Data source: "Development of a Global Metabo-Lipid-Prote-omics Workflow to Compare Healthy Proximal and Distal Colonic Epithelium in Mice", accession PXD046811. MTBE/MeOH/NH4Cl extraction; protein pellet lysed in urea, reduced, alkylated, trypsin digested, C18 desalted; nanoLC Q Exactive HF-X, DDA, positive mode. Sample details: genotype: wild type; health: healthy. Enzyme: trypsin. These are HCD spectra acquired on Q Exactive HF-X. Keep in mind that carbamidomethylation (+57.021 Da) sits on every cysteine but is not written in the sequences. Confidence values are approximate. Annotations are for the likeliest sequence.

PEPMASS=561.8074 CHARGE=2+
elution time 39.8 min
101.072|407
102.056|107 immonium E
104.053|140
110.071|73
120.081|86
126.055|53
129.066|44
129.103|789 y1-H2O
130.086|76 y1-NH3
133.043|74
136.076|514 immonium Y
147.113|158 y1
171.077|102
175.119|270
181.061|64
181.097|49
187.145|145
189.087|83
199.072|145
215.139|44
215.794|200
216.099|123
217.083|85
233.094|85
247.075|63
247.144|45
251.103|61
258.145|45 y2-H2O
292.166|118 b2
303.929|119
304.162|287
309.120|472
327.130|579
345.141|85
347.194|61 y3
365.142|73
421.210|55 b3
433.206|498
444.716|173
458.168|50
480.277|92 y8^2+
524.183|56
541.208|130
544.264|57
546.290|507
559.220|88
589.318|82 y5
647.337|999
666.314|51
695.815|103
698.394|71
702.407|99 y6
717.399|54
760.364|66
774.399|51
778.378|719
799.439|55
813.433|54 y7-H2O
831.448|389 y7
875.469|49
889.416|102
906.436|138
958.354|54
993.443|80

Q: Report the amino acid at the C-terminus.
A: That is lysine (K).

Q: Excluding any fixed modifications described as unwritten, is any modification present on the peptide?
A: No reportable modification.

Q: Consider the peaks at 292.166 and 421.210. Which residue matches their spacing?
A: It works out to 129.044, which fits glutamate (E) (residue mass 129.043).

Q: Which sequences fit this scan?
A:
  YKEIIEAEK - near certain, 99%
Further peaks fit a co-eluting peptide: ESQMTIEER/2 at m/z 561.76, with 175.119 is y1; 217.083 is b2; 304.162 is y2; 345.141 is b3; 433.206 is y3; 546.290 is y4; 647.337 is y5; 778.378 is y6; 906.436 is y7